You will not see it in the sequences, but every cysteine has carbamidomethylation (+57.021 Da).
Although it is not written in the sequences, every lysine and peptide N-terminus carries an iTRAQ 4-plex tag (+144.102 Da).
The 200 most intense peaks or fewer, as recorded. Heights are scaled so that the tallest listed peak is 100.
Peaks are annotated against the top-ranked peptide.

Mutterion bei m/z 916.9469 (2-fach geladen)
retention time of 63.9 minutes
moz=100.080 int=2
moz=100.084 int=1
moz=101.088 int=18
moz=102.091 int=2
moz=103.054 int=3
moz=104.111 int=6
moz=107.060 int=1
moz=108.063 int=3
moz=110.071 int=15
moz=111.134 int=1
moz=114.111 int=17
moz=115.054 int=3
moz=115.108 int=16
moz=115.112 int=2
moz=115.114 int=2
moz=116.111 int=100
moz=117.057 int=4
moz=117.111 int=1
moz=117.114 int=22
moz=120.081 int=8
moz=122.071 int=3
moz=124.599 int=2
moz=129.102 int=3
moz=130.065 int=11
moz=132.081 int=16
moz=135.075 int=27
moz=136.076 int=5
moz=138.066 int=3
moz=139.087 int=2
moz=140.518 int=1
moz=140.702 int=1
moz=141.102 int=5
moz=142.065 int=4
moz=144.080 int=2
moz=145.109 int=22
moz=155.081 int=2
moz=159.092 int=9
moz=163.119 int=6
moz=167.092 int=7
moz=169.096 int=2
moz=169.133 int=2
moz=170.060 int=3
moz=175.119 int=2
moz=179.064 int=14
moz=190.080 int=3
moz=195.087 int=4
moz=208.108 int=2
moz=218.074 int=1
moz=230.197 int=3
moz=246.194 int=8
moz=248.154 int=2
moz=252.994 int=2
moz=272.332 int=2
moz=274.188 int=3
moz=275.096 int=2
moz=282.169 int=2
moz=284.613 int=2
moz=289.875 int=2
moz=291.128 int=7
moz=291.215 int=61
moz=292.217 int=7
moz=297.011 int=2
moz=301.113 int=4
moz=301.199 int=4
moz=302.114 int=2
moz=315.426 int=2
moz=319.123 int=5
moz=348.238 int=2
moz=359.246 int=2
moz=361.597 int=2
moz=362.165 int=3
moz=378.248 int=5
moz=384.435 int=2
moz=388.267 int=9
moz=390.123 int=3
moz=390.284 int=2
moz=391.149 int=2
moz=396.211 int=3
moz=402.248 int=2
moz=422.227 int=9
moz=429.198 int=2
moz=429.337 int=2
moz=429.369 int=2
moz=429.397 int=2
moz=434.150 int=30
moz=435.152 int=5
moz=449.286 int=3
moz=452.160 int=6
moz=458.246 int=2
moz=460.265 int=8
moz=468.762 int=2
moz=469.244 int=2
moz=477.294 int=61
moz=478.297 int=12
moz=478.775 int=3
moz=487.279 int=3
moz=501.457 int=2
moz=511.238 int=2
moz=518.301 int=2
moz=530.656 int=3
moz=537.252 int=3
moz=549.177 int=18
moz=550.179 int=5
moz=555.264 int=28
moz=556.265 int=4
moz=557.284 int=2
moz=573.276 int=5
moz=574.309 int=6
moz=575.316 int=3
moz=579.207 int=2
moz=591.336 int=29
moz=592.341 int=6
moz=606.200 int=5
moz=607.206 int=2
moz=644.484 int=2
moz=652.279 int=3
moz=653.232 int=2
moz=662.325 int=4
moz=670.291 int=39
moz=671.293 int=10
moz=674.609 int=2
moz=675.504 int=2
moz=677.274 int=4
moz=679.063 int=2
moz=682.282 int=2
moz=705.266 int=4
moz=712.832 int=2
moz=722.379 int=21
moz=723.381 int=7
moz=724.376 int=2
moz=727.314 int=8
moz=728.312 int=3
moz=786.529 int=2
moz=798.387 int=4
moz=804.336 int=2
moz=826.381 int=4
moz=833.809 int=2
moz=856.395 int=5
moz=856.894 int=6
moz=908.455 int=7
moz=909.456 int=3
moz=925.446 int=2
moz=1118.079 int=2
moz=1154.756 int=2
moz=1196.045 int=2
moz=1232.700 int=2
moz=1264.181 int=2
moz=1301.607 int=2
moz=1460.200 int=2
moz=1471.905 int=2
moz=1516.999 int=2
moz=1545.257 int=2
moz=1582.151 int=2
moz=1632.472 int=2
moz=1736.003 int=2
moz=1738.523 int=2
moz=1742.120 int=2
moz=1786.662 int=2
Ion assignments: 291.215 -> y1 +K; 477.294 -> y2 +W; 591.336 -> y3 +N; 722.379 -> y4 +M; 908.455 -> y5 +W; 282.169 -> b1 +H; 555.264 -> b4 +GTD; 670.291 -> b5 +D; 727.314 -> b6 +G; 826.381 -> b7 +V; 925.446 -> b8 +V; 274.188 -> y1-NH3; 460.265 -> y2-NH3; 574.309 -> y3-NH3; 422.227 -> b3-H2O; 537.252 -> b4-H2O; 652.279 -> b5-H2O; 798.387 -> a7; 110.071 -> immonium H; 159.092 -> immonium W; 145.109 -> cleaved tag; 114.111 -> reporter ion; 115.108 -> reporter ion; 115.112 -> reporter ion; 115.114 -> reporter ion; 116.111 -> reporter ion; 117.111 -> reporter ion; 117.114 -> reporter ion; 292.217 -> y1 M+1; 478.297 -> y2 M+1; 556.265 -> b4 M+1; 575.316 -> y3-NH3 M+1; 592.341 -> y3 M+1; 671.293 -> b5 M+1; 723.381 -> y4 M+1; 728.312 -> b6 M+1; 909.456 -> y5 M+1
Proposed peptide: HGTDDGVVWMNWK 0.99
PTMs: only the fixed ones
Theoretical neutral mass: 1831.8919 Da
Error: -6.9 ppm
Matched intensity: 55%
Bonds covered: 10 of 12
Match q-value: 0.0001
From protein: Fibrinogen beta chain (FGB, P02675)
Observed mass: 1831.879 Da
Residues whose order the peaks leave open: G2-D4

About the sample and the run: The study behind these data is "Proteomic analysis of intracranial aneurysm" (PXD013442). The sample originates from Homo sapiens. The study examines the proteomic basis of intracranial aneurysm formation, rupture and subsequent cerebral vasospasm. Pooled brain vessel tissue and serum from three patient subgroups with intracranial aneurysm and a control group without cerebrovascular disorder were compared by iTRAQ labelling, with each run holding all four groups. Sample details: material: brain vessel tissue; groups in itraq mix: control and three intracranial aneurysm subgroups (pooled). The digesting enzyme was trypsin. Mass spectrometer LTQ Orbitrap, fragmentation HCD.